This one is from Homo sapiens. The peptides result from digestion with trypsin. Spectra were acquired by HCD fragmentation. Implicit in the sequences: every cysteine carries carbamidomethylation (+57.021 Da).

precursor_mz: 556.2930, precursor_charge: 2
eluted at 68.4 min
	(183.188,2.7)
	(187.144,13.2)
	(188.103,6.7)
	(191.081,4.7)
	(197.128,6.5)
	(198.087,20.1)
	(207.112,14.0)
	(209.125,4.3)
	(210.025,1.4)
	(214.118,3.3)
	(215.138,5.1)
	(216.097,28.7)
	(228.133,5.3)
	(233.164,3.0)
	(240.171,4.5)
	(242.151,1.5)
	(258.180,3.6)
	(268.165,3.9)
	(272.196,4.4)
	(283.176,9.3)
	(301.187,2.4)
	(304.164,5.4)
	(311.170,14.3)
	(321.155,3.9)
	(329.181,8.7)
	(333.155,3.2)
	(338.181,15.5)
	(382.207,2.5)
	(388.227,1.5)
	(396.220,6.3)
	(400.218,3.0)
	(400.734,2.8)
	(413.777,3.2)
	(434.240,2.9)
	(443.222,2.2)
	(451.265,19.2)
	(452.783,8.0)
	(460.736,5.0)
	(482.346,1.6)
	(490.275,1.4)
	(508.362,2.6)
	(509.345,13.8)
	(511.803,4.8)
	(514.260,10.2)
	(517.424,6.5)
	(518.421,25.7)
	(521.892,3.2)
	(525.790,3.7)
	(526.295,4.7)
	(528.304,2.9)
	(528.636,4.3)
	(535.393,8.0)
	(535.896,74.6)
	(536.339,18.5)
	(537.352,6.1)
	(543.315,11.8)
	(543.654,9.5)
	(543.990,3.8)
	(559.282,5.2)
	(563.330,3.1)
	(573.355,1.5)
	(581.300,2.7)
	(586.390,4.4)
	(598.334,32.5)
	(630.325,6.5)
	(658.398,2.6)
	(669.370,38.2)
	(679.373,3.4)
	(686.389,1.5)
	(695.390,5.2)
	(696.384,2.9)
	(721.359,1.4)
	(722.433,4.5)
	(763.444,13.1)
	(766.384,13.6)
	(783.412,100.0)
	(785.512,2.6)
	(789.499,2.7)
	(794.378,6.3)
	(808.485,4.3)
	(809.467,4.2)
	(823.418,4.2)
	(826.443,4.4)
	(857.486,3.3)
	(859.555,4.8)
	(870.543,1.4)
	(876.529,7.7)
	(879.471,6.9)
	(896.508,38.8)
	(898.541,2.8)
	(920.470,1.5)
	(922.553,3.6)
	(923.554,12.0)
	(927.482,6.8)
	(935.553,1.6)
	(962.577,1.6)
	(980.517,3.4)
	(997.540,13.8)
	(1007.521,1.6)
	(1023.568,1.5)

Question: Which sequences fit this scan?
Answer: (carb)-ATLNAFLYR
Confidence: 90%

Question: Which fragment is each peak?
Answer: internal TL-CO at 187.144; a2 at 188.103; internal TL-H2O at 197.128; b2-H2O at 198.087; internal TL at 215.138; b2 at 216.097; internal LN at 228.133; a3 at 301.187; b3-H2O at 311.170; y2-NH3 at 321.155; b3 at 329.181; internal NAF at 333.155; y2 at 338.181; internal TLNA at 400.218; y3-NH3 at 434.240; b4 at 443.222; y3 at 451.265; y8-H2O^2 at 490.275; b5 at 514.260; y4-NH3 at 581.300; y4 at 598.334; y5 at 669.370; y6-NH3 at 766.384; y6 at 783.412; y7-NH3 at 879.471; y8-NH3 at 980.517; y8 at 997.540

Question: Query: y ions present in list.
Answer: y2, y3, y4, y5, y6 and y8.

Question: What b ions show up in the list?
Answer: b2, b3, b4 and b5.

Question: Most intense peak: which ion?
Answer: The peak at m/z 783.412 is assigned to y6, which represents the last 6 residues (NAFLYR), charge 1+.

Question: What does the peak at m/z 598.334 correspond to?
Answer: Ion: y4. m/z: 598.334. Corresponds to the last 4 residues (FLYR), charge 1+.